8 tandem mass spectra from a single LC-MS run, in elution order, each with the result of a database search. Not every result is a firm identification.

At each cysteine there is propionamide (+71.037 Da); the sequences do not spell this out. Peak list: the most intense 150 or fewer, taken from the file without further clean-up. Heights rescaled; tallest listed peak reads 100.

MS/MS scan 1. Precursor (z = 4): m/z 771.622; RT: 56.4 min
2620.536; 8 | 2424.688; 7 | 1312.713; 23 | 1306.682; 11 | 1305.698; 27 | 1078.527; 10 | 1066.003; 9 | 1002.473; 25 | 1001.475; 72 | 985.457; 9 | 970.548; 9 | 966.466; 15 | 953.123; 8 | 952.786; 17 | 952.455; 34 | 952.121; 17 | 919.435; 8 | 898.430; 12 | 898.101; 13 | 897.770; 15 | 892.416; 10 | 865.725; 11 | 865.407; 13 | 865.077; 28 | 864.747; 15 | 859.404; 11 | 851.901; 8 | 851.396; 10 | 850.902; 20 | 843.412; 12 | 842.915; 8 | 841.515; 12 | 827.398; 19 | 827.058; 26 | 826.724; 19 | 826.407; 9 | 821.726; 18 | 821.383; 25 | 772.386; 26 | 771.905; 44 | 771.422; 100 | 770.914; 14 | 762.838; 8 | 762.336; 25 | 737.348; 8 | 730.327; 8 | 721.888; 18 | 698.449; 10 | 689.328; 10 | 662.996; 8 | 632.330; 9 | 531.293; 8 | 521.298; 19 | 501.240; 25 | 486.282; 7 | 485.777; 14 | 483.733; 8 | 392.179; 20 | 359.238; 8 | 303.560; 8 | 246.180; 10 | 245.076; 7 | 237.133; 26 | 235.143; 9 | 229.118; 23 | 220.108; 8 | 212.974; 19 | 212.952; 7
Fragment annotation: 359.238 y3, 531.293 y5, 919.435 y8, 850.902 y15(2+), 1001.475 y18(2+), 826.724 y22(3+), 864.747 y23(3+), 897.770 y24(3+), 952.121 y25(3+), 229.118 b2, 392.179 b3, 966.466 b17-H2O(2+), 827.058 y22(3+)+i, 827.398 y22(3+)+2i, 851.396 y15(2+)+i, 851.901 y15(2+)+2i, 865.077 y23(3+)+i, 865.407 y23(3+)+2i, 898.101 y24(3+)+i, 898.430 y24(3+)+2i, 952.455 y25(3+)+i, 952.786 y25(3+)+2i, 953.123 y25(3+)+3i
Possible peptides:
#1 DLYVNPNHQTSLGQERPVDQEMGDLAR selected as M+1 75%
#2 DLYVNPNHQ(deam)TSLGQERPVDQEMGDLAR 5%
The 1 Da shift has two readings: isotope or deamidation.
Protein: ADP ribosylation factor guanine nucleotide exchange factor 2 (ARFGEF2, A0AAA9SU45); Position in protein: 579-605

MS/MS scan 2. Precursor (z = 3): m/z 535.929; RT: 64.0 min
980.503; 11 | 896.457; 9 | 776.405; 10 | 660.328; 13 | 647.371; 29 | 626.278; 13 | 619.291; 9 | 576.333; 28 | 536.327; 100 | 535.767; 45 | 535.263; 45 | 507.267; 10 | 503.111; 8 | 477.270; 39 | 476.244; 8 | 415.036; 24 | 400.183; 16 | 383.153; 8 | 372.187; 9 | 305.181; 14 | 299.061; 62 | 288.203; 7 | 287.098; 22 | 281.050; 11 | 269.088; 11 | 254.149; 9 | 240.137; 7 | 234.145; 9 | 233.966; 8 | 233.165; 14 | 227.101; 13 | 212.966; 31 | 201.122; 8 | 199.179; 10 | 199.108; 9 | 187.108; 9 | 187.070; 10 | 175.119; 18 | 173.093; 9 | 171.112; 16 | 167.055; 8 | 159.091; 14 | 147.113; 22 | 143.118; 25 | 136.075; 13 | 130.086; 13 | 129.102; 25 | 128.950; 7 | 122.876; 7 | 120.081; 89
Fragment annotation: 147.113 y1, 234.145 y2, 305.181 y3, 477.270 y5, 576.333 y6, 647.371 y7, 776.405 y8, 980.503 y10, 287.098 b3, 400.183 b4, 626.278 b6, 129.102 y1-H2O, 130.086 y1-NH3, 269.088 b3-H2O, 383.153 b4-NH3, 372.187 a4, 143.118 int AV-CO, 171.112 int AV, 173.093 int AT, 187.070 int GE, 199.108 int PE-CO, 227.101 int PE, 120.081 immonium F
Possible peptides:
#1 N(deam)GNLPEFGEAVATASK 85%
#2 NGN(deam)LPEFGEAVATASK 10%
The peaks do not settle the modification site.
Mods: deamidation on N1; Protein: Talin 1 (TLN1, A0AAA9RW41); Position in protein: 1433-1448

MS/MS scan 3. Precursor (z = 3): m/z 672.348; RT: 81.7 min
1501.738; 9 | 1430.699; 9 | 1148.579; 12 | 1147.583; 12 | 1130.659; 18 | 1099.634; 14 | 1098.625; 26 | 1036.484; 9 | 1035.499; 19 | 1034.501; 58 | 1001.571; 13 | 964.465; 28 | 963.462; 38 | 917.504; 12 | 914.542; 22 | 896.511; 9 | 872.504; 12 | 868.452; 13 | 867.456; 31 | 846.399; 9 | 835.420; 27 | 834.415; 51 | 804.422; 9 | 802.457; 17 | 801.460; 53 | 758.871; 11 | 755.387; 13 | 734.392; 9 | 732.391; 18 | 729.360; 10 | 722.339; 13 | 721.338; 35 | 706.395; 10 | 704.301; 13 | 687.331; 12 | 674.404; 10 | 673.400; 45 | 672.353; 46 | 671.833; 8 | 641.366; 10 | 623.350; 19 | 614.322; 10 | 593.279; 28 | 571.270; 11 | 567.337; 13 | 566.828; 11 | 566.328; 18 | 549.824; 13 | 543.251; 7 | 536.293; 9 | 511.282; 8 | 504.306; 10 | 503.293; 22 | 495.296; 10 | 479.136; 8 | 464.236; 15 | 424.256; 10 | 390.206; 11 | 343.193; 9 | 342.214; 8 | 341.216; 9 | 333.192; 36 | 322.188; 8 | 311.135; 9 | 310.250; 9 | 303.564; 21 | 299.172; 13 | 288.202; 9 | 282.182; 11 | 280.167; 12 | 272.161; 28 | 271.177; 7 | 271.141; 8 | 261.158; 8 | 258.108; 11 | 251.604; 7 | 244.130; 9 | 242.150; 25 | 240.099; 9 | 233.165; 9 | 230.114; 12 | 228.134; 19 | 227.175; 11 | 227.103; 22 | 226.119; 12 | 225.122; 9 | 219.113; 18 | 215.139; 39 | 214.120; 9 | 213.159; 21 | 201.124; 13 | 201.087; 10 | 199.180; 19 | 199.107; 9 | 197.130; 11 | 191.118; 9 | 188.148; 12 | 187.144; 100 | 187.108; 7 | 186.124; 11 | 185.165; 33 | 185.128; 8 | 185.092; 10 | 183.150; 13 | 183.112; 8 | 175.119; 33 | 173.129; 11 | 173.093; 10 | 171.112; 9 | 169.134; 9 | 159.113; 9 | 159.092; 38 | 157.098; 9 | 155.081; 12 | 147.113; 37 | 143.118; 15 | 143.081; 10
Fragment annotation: 147.113 y1, 333.192 y2, 464.236 y3, 593.279 y4, 721.338 y5, 834.415 y6, 963.462 y7, 1034.501 y8, 1147.583 y9, 1430.699 y12, 1501.738 y13, 215.139 b2, 272.161 b3, 641.366 b8, 867.456 b10, 704.301 y5-NH3, 197.130 b2-H2O, 424.256 b5-H2O, 495.296 b6-H2O, 566.328 b7-H2O, 623.350 b8-H2O, 187.144 a2, 143.081 int AA, 143.118 int LG-CO, 155.081 int GP, 157.098 int GV, 171.112 int LG, 173.093 int AE-CO, 185.128 int LA, 199.107 int PE-CO, 201.087 int AE, 214.120 int AAA, 226.119 int AGP, 227.103 int PE, 228.134 int GVA, 230.114 int QE-CO, 240.099 int QE-H2O, 242.150 int LQ, 258.108 int QE, 271.141 int AAAG, 299.172 int GVAA, 341.216 int LGVA, 159.092 immonium W, 188.148 a2+i, 722.339 y5+i, 835.420 y6+i, 868.452 b10+i, 964.465 y7+i, 1035.499 y8+i, 1148.579 y9+i
Possible peptides:
#1 TLGVAAAGPELAELQEMWK selected as M+1 99%
Mods: none; Protein: Spectrin beta chain (SPTBN2, A0AAA9TLS4); Position in protein: 1581-1599

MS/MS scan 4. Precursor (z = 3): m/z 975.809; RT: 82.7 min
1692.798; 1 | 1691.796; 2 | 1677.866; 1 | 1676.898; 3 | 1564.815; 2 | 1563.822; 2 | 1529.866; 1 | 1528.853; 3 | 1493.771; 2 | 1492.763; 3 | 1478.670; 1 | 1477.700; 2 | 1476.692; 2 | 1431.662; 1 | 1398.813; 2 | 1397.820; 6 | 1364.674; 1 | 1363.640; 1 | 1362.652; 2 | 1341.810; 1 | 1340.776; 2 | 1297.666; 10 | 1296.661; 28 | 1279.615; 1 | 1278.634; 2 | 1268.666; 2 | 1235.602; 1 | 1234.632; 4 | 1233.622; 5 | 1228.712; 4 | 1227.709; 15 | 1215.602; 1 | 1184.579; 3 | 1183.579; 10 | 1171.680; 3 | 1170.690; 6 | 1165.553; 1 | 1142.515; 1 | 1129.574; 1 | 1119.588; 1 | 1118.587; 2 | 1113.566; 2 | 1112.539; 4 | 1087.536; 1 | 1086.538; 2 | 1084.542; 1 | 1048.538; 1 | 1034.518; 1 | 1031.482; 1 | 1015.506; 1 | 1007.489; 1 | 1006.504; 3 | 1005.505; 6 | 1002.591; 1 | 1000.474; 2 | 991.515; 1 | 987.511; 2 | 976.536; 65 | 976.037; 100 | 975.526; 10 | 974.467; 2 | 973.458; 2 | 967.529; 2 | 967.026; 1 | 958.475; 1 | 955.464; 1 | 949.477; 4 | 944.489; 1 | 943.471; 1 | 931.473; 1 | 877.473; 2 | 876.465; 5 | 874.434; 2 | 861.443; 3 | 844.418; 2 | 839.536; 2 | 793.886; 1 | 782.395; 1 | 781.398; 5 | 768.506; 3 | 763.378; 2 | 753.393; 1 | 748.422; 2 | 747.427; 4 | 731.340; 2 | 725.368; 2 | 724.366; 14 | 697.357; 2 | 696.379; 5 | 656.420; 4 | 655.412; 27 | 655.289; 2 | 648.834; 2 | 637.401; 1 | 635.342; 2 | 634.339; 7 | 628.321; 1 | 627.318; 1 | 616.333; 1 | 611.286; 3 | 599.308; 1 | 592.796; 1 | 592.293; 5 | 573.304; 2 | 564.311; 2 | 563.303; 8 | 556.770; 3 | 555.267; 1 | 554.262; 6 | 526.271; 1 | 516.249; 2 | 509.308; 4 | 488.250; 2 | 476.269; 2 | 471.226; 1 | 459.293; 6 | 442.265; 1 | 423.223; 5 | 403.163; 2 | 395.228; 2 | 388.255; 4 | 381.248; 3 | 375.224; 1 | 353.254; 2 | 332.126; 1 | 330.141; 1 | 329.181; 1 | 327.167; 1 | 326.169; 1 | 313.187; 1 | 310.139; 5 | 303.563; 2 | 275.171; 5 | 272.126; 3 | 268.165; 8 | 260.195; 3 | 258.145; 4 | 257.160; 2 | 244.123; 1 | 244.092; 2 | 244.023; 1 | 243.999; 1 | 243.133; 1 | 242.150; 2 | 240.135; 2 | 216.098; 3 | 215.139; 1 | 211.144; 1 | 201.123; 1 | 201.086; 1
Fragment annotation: 260.195 y2, 375.224 y3, 476.269 y4, 563.303 y5, 634.339 y6, 747.427 y7, 876.465 y8, 1005.505 y9, 1118.587 y10, 1362.652 y12, 1476.692 y13, 272.126 b3, 403.163 b4, 516.249 b5, 731.340 b7, 844.418 b8, 973.458 b9, 1086.538 b10, 1233.622 b11, 1691.796 b15, 616.333 y6-H2O, 987.511 y9-H2O, 793.886 y14-H2O(2+), 955.464 b9-H2O, 1215.602 b11-H2O, 1431.662 b13-NH3, 488.250 a5, 329.181 int LSQ, 330.141 int SQN, 332.126 int AEM, 442.265 int LSQL, 564.311 y5+i, 635.342 y6+i, 877.473 y8+i, 974.467 b9+i, 1006.504 y9+i, 1087.536 b10+i, 1119.588 y10+i, 1234.632 b11+i, 1477.700 y13+i, 1692.798 b15+i
Possible peptides:
#1 AAEMLSQLELFSQNEDLEEIASTDLK selected as M+1 99%
Mods: none; Protein: IGBP1 protein (IGBP1, A7YY24); Position in protein: 53-78

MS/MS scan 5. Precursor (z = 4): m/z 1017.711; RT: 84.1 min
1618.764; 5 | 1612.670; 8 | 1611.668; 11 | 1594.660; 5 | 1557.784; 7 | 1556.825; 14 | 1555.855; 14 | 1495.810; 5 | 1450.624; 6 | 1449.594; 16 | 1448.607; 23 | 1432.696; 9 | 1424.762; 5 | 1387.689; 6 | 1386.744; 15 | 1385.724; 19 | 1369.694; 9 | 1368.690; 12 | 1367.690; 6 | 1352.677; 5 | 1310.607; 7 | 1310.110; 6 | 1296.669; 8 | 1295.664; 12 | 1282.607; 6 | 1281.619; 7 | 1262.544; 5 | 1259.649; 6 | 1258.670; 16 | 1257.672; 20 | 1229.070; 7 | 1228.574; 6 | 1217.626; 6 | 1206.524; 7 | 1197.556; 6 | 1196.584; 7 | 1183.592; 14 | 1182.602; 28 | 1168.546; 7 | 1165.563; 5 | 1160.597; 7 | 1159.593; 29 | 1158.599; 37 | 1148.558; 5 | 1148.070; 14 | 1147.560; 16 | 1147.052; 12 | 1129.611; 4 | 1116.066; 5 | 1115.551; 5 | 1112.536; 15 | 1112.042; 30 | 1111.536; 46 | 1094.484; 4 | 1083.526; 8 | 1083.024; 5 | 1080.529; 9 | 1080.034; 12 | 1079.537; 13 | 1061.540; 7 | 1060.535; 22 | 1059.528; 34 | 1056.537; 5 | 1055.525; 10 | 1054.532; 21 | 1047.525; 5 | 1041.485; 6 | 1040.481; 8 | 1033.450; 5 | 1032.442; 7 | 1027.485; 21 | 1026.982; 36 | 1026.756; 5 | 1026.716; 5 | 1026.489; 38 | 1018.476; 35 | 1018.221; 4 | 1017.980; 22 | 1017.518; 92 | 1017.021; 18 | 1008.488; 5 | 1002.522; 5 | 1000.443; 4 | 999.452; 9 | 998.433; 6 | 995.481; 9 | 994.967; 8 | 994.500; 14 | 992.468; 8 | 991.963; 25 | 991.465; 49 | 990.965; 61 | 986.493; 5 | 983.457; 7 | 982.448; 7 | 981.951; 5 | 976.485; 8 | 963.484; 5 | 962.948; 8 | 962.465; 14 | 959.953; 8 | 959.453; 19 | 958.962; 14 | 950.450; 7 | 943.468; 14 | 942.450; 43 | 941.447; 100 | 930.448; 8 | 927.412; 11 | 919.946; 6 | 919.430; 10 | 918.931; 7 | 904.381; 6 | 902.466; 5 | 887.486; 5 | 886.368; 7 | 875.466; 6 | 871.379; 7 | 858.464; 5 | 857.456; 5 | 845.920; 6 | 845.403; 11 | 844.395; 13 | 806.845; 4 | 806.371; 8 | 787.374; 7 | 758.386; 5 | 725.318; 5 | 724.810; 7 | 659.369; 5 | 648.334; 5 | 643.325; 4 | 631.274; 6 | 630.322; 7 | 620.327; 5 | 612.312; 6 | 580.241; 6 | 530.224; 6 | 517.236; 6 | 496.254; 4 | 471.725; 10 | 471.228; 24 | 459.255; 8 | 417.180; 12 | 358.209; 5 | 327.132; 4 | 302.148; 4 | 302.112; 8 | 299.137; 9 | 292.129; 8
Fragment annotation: 496.254 y4, 643.325 y5, 787.374 y7, 844.395 y8, 941.447 y9, 471.228 y9(2+), 1054.532 y10, 1182.602 y11, 1295.664 y12, 648.334 y12(2+), 918.931 y17(2+), 962.465 y18(2+), 990.965 y19(2+), 1026.489 y20(2+), 1083.024 y21(2+), 1111.536 y22(2+), 1147.052 y23(2+), 1228.574 y24(2+), 1310.110 y25(2+), 302.112 b2, 530.224 b4, 631.274 b5, 904.381 b7, 1032.442 b8, 1448.607 b11, 1611.668 b12, 1165.563 y11-NH3, 958.962 y19-CH4SO(2+), 982.448 y19-NH3(2+), 1079.537 y22-CH4SO(2+), 1196.584 y24-CH4SO(2+), 886.368 b7-H2O, 1594.660 b12-NH3, 292.129 int YAG, 299.137 int PGGS, 327.132 int YY, 417.180 int CLE, 580.241 int CLEY, 845.403 y8+i, 919.430 y17(2+)+i, 942.450 y9+i, 991.465 y19(2+)+i, 991.963 y19(2+)+2i, 992.468 y19(2+)+3i, 1026.982 y20(2+)+i, 1027.485 y20(2+)+2i, 1033.450 b8+i, 1080.034 y22-CH4SO(2+)+i, 1080.529 y22-CH4SO(2+)+2i, 1083.526 y21(2+)+i, 1112.042 y22(2+)+i, 1112.536 y22(2+)+2i, 1147.560 y23(2+)+i, 1148.070 y23(2+)+2i, 1229.070 y24(2+)+i, 1296.669 y12+i, 1310.607 y25(2+)+i, 1612.670 b12+i
Possible peptides:
#1 WDIDTSWQCLEYYAGLAGSM(ox)AGEHIQLPGGSFGYTR selected as M+1 95%
Mods: oxidation on M20; Protein: 4-trimethylaminobutyraldehyde dehydrogenase (ALDH9A1, Q2KJH9); Position in protein: 108-143

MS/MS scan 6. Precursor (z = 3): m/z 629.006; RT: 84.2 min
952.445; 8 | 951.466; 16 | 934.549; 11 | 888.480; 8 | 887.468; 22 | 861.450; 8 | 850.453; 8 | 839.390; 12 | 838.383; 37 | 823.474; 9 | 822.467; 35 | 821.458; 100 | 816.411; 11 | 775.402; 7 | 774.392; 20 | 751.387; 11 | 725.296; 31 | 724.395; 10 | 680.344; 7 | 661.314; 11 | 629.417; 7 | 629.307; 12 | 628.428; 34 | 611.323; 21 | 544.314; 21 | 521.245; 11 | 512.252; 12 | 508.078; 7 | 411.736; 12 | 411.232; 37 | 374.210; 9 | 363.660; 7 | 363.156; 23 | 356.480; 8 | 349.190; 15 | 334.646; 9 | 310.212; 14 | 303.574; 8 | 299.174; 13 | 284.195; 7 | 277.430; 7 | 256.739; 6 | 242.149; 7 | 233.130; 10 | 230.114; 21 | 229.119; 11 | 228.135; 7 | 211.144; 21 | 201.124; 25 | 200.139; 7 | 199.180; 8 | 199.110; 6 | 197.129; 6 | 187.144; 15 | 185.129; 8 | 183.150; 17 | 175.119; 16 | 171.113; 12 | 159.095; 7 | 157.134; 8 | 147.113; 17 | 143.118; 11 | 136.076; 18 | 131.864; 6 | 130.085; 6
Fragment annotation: 147.113 y1, 349.190 y3, 512.252 y4, 611.323 y5, 724.395 y6, 821.458 y7, 411.232 y7(2+), 934.549 y8, 521.245 b4, 725.296 b6, 838.383 b7, 951.466 b8, 130.085 y1-NH3, 774.392 b7-CH4SO, 887.468 b8-CH4SO, 143.118 int GL-CO, 171.113 int GL, 183.150 int LP-CO, 211.144 int LP, 284.195 int GLL, 310.212 int PLV, 544.314 int PLVYA, 136.076 immonium Y, 411.736 y7(2+)+i, 822.467 y7+i, 823.474 y7+2i, 839.390 b7+i
Possible peptides:
#1 MLLM(diox)M(ox)GLLLPLVYAMK 45%
#2 M(diox)LLMM(ox)GLLLPLVYAMK 40%
The peaks do not settle the modification site.
Protein: Cytochrome c1, heme protein, mitochondrial (CYC1, P00125); Position in protein: 292-307

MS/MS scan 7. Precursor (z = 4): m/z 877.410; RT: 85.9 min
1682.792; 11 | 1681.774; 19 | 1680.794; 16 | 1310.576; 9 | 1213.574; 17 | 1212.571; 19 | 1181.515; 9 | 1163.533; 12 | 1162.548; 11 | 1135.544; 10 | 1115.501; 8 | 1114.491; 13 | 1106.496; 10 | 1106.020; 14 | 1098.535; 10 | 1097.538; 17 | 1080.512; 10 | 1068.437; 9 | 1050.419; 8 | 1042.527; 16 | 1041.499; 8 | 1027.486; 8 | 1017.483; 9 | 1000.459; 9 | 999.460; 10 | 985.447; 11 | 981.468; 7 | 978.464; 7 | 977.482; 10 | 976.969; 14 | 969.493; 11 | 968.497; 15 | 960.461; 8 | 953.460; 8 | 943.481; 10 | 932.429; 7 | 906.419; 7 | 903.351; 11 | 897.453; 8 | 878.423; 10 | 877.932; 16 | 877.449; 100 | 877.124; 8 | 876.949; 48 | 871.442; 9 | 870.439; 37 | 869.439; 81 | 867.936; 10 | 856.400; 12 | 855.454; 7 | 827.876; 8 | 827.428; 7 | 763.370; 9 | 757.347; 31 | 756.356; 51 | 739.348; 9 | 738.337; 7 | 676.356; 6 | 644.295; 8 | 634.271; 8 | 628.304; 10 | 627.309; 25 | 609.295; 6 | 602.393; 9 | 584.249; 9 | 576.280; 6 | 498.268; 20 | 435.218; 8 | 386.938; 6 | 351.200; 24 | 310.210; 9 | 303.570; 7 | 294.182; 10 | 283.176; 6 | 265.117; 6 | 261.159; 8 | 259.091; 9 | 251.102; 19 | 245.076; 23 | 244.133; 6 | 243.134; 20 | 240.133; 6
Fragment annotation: 294.182 y2, 351.200 y3, 498.268 y4, 627.309 y5, 756.356 y6, 869.439 y7, 435.218 y7(2+), 968.497 y8, 1097.538 y9, 1212.571 y10, 1680.794 y14, 976.969 y17(2+), 1041.499 y18(2+), 1106.020 y19(2+), 1162.548 y20(2+), 251.102 b2, 1068.437 b8, 1181.515 b9, 609.295 y5-H2O, 738.337 y6-H2O, 1080.512 y9-NH3, 903.351 b7-H2O, 1050.419 b8-H2O, 243.134 int LE, 245.076 int DE, 259.091 int EE, 261.159 int FL, 265.117 int TY, 870.439 y7+i, 871.442 y7+2i, 969.493 y8+i, 1098.535 y9+i, 1213.574 y10+i
Possible peptides:
#1 SYYDQTYFLLEEGSKPEEIDEVLEEFGFK selected as M+2 99%
Mods: none; Protein: Peroxisomal bifunctional enzyme (EHHADH, A0AAA9SND8); Position in protein: 487-515

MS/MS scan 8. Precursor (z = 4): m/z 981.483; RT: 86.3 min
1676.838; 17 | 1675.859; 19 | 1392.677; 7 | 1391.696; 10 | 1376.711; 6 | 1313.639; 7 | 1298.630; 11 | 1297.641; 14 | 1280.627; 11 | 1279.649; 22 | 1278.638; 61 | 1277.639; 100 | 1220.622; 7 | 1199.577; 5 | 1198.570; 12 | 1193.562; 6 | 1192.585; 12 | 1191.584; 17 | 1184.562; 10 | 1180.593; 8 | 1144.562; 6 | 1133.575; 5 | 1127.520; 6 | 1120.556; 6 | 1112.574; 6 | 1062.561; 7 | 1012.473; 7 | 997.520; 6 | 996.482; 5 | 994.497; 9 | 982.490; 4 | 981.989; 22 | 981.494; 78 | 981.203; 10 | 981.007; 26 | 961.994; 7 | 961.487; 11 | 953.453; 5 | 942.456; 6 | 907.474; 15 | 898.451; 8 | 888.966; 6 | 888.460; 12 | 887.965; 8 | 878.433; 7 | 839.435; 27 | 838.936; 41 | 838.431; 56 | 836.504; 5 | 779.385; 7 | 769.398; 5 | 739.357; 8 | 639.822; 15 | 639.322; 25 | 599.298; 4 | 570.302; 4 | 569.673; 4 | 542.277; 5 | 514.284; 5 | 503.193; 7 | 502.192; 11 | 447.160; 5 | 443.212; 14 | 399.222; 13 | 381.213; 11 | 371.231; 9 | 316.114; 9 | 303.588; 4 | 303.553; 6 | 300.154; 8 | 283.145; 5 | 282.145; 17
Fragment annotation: 907.474 y7, 994.497 y8, 1180.593 y9, 1277.639 y10, 639.322 y10(2+), 1376.711 y11, 1675.859 y14, 838.431 y14(2+), 887.965 y15(2+), 961.487 y16(2+), 1184.562 y20(2+), 443.212 b4, 542.277 b5, 599.298 b6, 769.398 b8, 898.451 b9, 1198.570 b11, 1297.641 b12, 1280.627 b12-NH3, 514.284 a5, 282.145 int GLE-H2O, 300.154 int GLE, 316.114 int AED, 399.222 int VPTT, 502.192 int WAED, 503.193 int WAED+i, 639.822 y10(2+)+i, 838.936 y14(2+)+i, 839.435 y14(2+)+2i, 888.460 y15(2+)+i, 888.966 y15(2+)+2i, 961.994 y16(2+)+i, 1199.577 b11+i, 1278.638 y10+i, 1279.649 y10+2i
Possible peptides:
#1 VDLDVGGLENWVWAEDMAFVPTTVPWSPEHQIQR selected as M+1 90%
Mods: none

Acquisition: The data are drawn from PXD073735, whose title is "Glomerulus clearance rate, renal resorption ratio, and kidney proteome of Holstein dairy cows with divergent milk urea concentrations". The sample derives from Bos taurus. Experimental condition: strain: German Holstein; material: kidney cortex and medulla; medium: total mixed ration, 15% crude protein. Cleavage enzyme: trypsin. Spectrometer: Q Exactive HF.